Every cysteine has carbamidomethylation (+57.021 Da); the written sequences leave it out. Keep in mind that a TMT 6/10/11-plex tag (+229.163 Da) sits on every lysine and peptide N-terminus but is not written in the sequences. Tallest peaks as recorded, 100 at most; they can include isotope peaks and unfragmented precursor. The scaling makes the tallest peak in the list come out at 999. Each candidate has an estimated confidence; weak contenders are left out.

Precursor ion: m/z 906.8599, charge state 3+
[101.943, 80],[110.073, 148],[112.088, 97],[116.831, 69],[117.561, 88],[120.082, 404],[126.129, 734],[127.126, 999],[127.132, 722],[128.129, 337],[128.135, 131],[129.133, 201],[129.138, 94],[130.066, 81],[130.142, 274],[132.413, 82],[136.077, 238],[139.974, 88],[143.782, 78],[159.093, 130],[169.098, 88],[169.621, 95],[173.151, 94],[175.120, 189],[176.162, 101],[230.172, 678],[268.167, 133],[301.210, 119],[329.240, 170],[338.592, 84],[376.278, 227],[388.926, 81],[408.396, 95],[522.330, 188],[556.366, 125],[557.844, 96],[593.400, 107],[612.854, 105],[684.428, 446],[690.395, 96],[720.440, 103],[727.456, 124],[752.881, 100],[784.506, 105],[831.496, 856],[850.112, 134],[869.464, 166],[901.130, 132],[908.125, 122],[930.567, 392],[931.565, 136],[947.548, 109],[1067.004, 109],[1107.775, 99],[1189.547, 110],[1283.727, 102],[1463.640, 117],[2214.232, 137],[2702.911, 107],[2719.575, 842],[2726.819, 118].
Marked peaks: reporter ion 127.126; b6 831.496; reporter ion 126.129; reporter ion 127.132; tag ion 230.172; b5 684.428; immonium F 120.082; b7 930.567; reporter ion 128.129; reporter ion 130.142; reporter ion 129.133; y1 175.120; y8 869.464; b7+i 931.565; internal PAV 268.167; reporter ion 128.135; b4 556.366; b1 301.210; immonium R-NH3 112.088; reporter ion 129.138
Best hit: AAALQFVLANPAVAAVIPGASRPER
P(correct): 90%
Chemical formula: C120[13C]4H205N34[15N]O33; Mass error: +1.3 ppm; Share of listed intensity explained: 57%; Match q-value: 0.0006; From protein: Aldo/keto reductase (H16_A1691, Q0KB05); Residues: 278-302; Taxon: Cupriavidus necator; Precursor neutral mass: 2717.558 Da; Order taken from the database: A2-L4, L8-I17, P18-E24

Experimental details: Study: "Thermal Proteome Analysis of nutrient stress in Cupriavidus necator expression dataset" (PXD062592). Sample: Cupriavidus necator H16. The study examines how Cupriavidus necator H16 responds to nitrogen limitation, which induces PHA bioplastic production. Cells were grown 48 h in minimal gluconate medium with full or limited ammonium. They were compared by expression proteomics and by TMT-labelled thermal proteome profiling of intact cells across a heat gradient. Conditions of this sample: strain: H16; material: cells. Protease for the digest: trypsin. The instrument in this experiment was Q Exactive. Processing: isotope clusters collapsed and converted to charge 1; other peaks left as measured.